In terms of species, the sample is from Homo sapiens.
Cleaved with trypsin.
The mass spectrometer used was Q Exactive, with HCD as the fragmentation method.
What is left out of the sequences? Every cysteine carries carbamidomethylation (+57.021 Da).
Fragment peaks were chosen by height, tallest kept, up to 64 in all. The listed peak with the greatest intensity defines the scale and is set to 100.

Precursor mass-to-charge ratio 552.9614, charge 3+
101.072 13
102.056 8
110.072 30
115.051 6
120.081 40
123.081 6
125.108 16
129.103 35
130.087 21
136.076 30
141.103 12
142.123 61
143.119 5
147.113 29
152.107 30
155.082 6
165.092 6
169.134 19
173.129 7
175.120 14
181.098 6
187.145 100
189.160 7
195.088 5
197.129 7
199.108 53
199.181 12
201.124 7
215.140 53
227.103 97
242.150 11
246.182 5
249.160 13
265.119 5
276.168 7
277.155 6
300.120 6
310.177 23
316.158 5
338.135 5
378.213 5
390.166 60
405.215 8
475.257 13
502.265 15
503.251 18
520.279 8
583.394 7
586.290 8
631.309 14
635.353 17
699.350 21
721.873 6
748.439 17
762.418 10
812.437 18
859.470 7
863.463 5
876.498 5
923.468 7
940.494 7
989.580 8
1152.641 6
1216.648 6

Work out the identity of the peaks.
* 101.072 = immonium Q
* 102.056 = immonium E
* 129.103 = y(1)-18
* 130.087 = y(1)-17
* 136.076 = immonium Y
* 147.113 = y(1)
* 187.145 = a(2)
* 197.129 = b(2)-18
* 215.140 = b(2)
* 310.177 = y(2)
* 390.166 = int PEY
* 405.215 = int YLQ
* 503.251 = int PEYL
* 586.290 = b(5)-18
* 631.309 = int PEYLQ
* 635.353 = y(4)-64
* 699.350 = y(4)
* 721.873 = y(10)^2+
* 748.439 = y(5)-64
* 812.437 = y(5)
* 876.498 = y(6)-64
* 923.468 = y(6)-17
* 940.494 = y(6)
* 989.580 = y(7)-64
* 1152.641 = y(8)-64
* 1216.648 = y(8)

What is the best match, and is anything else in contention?
LTPEYLQLM[+15.9949]K[+114.0429]YK (prob. 99%)

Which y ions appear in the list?
y1, y2, y4, y5, y6, y8 and y10.

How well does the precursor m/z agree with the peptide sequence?
The error is +1.9 ppm relative to the theoretical m/z of 552.9604.